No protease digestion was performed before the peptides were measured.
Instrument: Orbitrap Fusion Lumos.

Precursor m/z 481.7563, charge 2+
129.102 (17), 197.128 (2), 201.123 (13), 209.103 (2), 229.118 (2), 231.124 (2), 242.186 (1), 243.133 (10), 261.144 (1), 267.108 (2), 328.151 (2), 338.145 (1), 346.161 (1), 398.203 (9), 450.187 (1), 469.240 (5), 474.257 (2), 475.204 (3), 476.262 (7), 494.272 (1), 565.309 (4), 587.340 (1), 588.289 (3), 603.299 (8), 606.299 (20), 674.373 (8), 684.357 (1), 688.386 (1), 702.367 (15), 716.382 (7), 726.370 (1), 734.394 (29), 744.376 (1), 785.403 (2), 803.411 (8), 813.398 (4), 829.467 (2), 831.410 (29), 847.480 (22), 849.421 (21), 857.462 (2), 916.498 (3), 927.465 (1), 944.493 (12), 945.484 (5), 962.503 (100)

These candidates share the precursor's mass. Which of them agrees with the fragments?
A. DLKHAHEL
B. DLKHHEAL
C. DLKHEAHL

Option A. Matched b and y fragment ions: 11 for A, 7 for B and 7 for C.

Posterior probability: 0.99
Peak assignments: 261.144 y(2), 398.203 y(3), 469.240 y(4), 606.299 y(5), 734.394 y(6), 847.480 y(7), 229.118 b(2), 494.272 b(4), 565.309 b(5), 702.367 b(6), 831.410 b(7), 243.133 y(2)-H2O, 588.289 y(5)-H2O, 716.382 y(6)-H2O, 829.467 y(7)-H2O, 476.262 b(4)-H2O, 684.357 b(6)-H2O, 813.398 b(7)-H2O, 201.123 a(2), 674.373 a(6), 803.411 a(7), 962.503 parent, 209.103 HA internal, 242.186 LK internal, 267.108 HE internal, 338.145 AHE internal, 346.161 HAH internal, 474.257 KHAH internal, 475.204 HAHE internal